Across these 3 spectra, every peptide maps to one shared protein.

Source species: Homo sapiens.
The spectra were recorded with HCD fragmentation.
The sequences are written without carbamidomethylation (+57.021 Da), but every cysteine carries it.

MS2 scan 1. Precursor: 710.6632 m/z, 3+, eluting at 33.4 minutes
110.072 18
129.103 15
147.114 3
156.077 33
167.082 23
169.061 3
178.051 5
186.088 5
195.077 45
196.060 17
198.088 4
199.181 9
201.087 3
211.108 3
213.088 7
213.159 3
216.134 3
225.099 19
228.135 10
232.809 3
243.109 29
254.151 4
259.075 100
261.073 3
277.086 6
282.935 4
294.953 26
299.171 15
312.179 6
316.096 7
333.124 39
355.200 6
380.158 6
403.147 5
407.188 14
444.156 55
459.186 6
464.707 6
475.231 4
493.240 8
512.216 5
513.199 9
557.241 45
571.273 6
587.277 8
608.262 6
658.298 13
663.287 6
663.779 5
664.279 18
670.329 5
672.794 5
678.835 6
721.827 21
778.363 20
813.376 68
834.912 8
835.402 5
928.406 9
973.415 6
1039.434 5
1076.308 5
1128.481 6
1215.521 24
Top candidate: EM(+15.99)GQLIVQSAEDPEKSESH
Conf.: 0.99
Fragment assignments: Imm-H (110.072), y1 (156.077), GQ internal (186.088), AE internal (201.087), b2-CH4SO (213.088), IV internal (213.159), KS internal (216.134), y2-H2O (225.099), VQ internal (228.135), y2 (243.109), b2-H2O (259.075), b2 (277.086), GQL internal (299.171), b3-H2O (316.096), M(+15.99)GQ internal (333.124), PEK internal (355.200), SAED internal (403.147), y7²⁺ (407.188), b4-H2O (444.156), y4 (459.186), y8²⁺ (464.707), b5-H2O (557.241), PEKSE internal (571.273), y5 (587.277), y11²⁺ (608.262), y12-H2O²⁺ (663.287), y12-NH3²⁺ (663.779), b6-H2O (670.329), y13²⁺ (721.827), y14²⁺ (778.363), y7 (813.376), y15²⁺ (834.912), y8 (928.406), y9-H2O (1039.434), y10 (1128.481), y11 (1215.521)

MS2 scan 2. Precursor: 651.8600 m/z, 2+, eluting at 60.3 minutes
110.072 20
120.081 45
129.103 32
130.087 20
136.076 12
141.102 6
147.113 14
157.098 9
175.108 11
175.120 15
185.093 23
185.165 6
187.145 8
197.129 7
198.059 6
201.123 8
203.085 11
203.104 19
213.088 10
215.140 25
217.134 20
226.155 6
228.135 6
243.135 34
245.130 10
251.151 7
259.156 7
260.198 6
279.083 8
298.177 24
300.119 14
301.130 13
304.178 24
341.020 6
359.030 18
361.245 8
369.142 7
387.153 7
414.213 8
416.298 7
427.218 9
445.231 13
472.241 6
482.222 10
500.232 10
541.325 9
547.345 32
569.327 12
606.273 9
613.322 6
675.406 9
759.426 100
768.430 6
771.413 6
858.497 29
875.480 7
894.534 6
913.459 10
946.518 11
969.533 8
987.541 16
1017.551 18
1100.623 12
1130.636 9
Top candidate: TTIEVPDSSILK
Conf.: 0.99
Fragment assignments: y1-H2O (129.103), y1-NH3 (130.087), y1 (147.113), a2 (175.108), b2-H2O (185.093), b2 (203.104), y2 (260.198), b3-H2O (298.177), PDS internal (300.119), PDSS internal (387.153), b4-H2O (427.218), b4 (445.231), y5 (547.345), PDSSIL internal (613.322), y7 (759.426), y8 (858.497), y9-H2O (969.533), y9 (987.541), y10 (1100.623)

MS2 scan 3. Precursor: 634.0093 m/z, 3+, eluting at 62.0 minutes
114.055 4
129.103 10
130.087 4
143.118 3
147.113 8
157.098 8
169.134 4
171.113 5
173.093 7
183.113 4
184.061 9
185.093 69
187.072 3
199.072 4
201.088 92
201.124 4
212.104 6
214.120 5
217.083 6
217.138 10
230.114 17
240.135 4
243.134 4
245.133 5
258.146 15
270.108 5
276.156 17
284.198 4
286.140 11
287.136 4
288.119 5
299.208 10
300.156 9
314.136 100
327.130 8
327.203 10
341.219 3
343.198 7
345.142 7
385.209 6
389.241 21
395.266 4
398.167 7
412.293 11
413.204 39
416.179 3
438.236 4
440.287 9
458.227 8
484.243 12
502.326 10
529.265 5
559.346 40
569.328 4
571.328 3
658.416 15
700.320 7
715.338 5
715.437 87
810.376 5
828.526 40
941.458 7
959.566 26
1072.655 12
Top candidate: (+42.01)-AAEVADTQLMLGVGLIEK
Conf.: 0.99
Fragment assignments: b1 (114.055), y1-H2O (129.103), y1-NH3 (130.087), VA-CO internal (143.118), y1 (147.113), a2 (157.098), VA internal (171.113), AE-CO internal (173.093), b2 (185.093), AD internal (187.072), DT-H2O internal (199.072), AE internal (201.088), TQ-H2O internal (212.104), GVG internal (214.120), DT internal (217.083), LM-CO internal (217.138), TQ internal (230.114), IE internal (243.134), LM internal (245.133), y2-H2O (258.146), ADT-H2O internal (270.108), y2 (276.156), GLI internal (284.198), a3 (286.140), ADT internal (288.119), AEV internal (300.156), b3 (314.136), DTQ-H2O internal (327.130), LGVG internal (327.203), TQL internal (343.198), DTQ internal (345.142), a4 (385.209), y3 (389.241), b4 (413.204), ADTQ internal (416.179), DTQL internal (458.227), b5 (484.243), y4 (502.326), y5 (559.346), y6 (658.416), b7 (700.320), y7 (715.437), y8 (828.526), b9 (941.458), y9 (959.566), y10 (1072.655)

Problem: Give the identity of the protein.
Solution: DENN domain-containing protein 10 (DENND10, Q8TCE6).

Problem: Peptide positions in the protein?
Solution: AAEVADTQLMLGVGLIEK (3-20), TTIEVPDSSILK (72-83), EMGQLIVQSAEDPEKSESH (278-296).

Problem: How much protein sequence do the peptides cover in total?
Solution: Residues covered: 49; residues in the protein: 357; coverage: 14%.